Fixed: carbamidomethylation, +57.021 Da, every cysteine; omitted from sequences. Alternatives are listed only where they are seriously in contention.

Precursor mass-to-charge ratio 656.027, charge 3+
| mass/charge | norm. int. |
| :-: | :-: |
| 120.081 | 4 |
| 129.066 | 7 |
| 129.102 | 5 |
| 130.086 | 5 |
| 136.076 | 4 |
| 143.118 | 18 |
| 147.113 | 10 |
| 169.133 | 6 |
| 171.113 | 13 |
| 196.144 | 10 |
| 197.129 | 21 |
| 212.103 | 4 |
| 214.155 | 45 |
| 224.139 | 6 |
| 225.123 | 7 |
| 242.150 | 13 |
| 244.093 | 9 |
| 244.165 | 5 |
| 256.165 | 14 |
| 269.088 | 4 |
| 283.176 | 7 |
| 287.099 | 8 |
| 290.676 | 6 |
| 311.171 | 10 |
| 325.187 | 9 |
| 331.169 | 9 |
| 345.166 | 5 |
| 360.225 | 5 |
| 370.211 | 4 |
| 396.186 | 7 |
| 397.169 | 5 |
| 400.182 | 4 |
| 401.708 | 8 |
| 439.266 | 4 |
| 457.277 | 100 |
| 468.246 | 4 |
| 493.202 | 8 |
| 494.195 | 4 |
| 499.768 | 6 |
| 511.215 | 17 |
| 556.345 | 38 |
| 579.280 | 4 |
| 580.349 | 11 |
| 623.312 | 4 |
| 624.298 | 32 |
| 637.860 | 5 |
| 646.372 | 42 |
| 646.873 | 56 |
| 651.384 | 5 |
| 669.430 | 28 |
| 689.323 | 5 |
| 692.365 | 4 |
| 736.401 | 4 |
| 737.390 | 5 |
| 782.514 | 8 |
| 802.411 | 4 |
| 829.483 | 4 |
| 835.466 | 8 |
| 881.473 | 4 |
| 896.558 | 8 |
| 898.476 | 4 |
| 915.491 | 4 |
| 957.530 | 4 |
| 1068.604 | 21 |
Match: EDGLIKQ(deam)IGDNLIVPGGVK (prob. 0.85) or EDGLIKQIGDNLIVPGGVK as its M+1 isotope (prob. 0.05)
The extra dalton could be deamidation or an isotope peak.
Mods: deamidation on Q7; Formula: C87H148N22O29; Explained intensity: 34%; Protein: Dihydropyrimidinase-related protein 3 (DPYSL3, Q14195); Protein positions: 38-56; Protein's organism: Homo sapiens; Precursor neutral mass: 1965.059 Da
Labelled peaks (top candidate): 457.277 = y5, 556.345 = y6, 669.430 = y7, 1068.604 = y11, 147.113 = y1, 311.171 = VPGG internal, 782.514 = y8, 896.558 = y9, 287.099 = GDN internal, 129.102 = y1-H2O, 130.086 = y1-NH3, 397.169 = b4-H2O, 360.225 = y4, 400.182 = IGDN internal, 212.103 = PGG internal

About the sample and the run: The origin of the sample is Homo sapiens. Sample conditions: material: colorectal tissue, microdissected cells (FFPE); clinical group: adenoma. Frag. method: HCD.